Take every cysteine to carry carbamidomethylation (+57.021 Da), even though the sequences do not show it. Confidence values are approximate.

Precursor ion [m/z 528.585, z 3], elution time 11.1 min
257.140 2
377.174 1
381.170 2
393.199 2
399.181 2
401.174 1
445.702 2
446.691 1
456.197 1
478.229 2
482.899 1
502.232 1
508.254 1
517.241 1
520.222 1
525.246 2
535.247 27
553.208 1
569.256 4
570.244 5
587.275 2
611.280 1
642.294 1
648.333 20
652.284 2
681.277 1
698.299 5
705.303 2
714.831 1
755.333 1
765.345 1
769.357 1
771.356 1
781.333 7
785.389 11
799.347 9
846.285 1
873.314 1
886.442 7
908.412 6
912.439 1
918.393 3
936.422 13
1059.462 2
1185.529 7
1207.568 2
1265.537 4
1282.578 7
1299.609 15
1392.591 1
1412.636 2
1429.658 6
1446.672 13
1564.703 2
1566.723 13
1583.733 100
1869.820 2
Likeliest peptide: HFNGNQTHIGTSDR
Confidence: firm
Could also be: none close
Modifications: none | Backbone bonds with an ion: 12 of 13 | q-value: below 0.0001 | Protein match: CarboxypepD_reg-like domain-containing protein (SAMN05444388_103111, A0A1M5KKC6) | Residues: 709-722 | Observed mass: 1582.733 Da | Residues the ladder does not order: S12-D13
Identified fragments: 377.17 (y3) | 478.23 (y4) | 535.25 (y5) | 648.33 (y6) | 785.39 (y7) | 393.20 (y7²⁺) | 886.44 (y8) | 1299.61 (y12) | 1446.67 (y13) | 482.90 (y13³⁺) | 399.18 (b3) | 456.20 (b4) | 570.24 (b5) | 698.30 (b6) | 799.35 (b7) | 936.42 (b8) | 525.25 (b9²⁺) | 1207.57 (b11) | 705.30 (b13²⁺) | 517.24 (y5-H2O) | 1282.58 (y12-NH3) | 1429.66 (y13-NH3) | 714.83 (y13-H2O²⁺) | 381.17 (b3-H2O) | 553.21 (b5-NH3) | 681.28 (b6-NH3) | 781.33 (b7-H2O) | 918.39 (b8-H2O) | 1392.59 (b13-NH3) | 257.14 (a2) | 771.36 (a7) | 908.41 (a8) | 1583.73 (precursor)

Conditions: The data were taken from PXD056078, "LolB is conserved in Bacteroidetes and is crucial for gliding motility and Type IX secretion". This sample is of Flavobacterium johnsoniae origin. The proteins had been digested by trypsin. Measurements were performed with timsTOF Pro as the instrument.